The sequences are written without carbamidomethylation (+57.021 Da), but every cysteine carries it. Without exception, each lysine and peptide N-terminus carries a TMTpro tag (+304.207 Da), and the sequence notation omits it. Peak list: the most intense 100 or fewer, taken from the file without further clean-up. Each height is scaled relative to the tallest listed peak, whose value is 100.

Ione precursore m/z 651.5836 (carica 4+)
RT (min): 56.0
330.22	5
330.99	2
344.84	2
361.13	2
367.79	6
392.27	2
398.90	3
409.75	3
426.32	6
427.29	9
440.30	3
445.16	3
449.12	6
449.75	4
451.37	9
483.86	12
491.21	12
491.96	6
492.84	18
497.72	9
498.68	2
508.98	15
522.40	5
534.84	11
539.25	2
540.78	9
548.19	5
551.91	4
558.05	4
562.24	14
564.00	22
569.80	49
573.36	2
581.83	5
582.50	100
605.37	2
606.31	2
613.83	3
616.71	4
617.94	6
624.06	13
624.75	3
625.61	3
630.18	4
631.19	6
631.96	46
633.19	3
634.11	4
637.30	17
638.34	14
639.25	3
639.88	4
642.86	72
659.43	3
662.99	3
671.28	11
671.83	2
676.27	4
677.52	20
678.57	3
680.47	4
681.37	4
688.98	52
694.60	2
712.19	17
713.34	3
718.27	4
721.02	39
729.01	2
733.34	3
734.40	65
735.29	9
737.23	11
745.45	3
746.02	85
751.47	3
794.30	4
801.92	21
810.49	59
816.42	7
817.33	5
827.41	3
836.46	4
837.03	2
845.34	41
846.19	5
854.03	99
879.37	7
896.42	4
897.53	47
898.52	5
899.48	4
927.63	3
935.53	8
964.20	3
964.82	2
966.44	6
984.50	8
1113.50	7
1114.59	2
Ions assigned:
451.37  y1
522.40  y2
427.29  y5 2+
508.98  y6 2+
582.50  y7 2+
631.96  y8 2+
688.98  y9 2+
746.02  y10 2+
497.72  y10 3+
810.49  y11 2+
540.78  y11 3+
854.03  y12 2+
569.80  y12 3+
624.06  y13 3+
392.27  b1
491.21  b2
562.24  b3
677.52  b4
734.40  b5
897.53  b6
984.50  b7
492.84  b7 2+
1113.50  b8
671.28  b10 2+
721.02  b11 2+
678.57  b4 M+1
735.29  b5 M+1
898.52  b6 M+1
1114.59  b8 M+1
Top hit: SVADGYSENNVFYGHHAK
Est. probability: 99%
Modified residues: only the fixed ones
Molecular formula: C104[13C]14H173N27[15N]4O35
Calculated mass: 2602.3061 Da
Mass error: -0.3 ppm
Intensity explained: 64%
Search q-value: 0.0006
Protein match: WD repeat-containing protein 1 (Wdr1, O88342)
Species: Mus musculus
Cleavage: one end was not made by the enzyme
Order taken from the database: G14-H16

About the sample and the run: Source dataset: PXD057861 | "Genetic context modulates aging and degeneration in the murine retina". The sample originates from Mus musculus. Experimental condition: material: retina; mixed conditions: nine mouse strains at 4, 12 and 18 months, both sexes, plus pooled carrier channel. Digestion of the proteins employed trypsin. Precursors were fragmented using CID; instrument: Orbitrap Eclipse. Fragments were measured at unit resolution, so match them within 0.5 m/z.